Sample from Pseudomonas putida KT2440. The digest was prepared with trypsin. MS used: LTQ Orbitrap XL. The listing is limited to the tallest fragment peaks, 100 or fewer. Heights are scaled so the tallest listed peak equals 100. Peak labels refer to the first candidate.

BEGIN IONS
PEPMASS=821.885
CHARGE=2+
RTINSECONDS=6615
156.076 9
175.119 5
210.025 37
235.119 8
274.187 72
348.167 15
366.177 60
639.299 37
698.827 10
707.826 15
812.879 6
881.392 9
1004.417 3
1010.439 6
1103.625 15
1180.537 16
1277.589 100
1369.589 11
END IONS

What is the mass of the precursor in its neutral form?
Using (m/z − 1.00728) × 2, the mass is 1641.755 Da.

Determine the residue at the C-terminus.
Arginine [R].

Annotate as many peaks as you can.
175.119 = y(1)+, 274.187 = y(2)+, 881.392 = y(7)+, 1010.439 = y(8)+, 1180.537 = y(10)+, 1277.589 = y(11)+, 639.299 = y(11)++, 707.826 = y(12)++, 366.177 = b(3)+, 1369.589 = b(12)+, 698.827 = y(12)-H2O++, 348.167 = b(3)-H2O+, 812.879 = p-H2O++, 235.119 = int(HP)

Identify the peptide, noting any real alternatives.
1) LDHPGLEFQC(cam)GDVR, high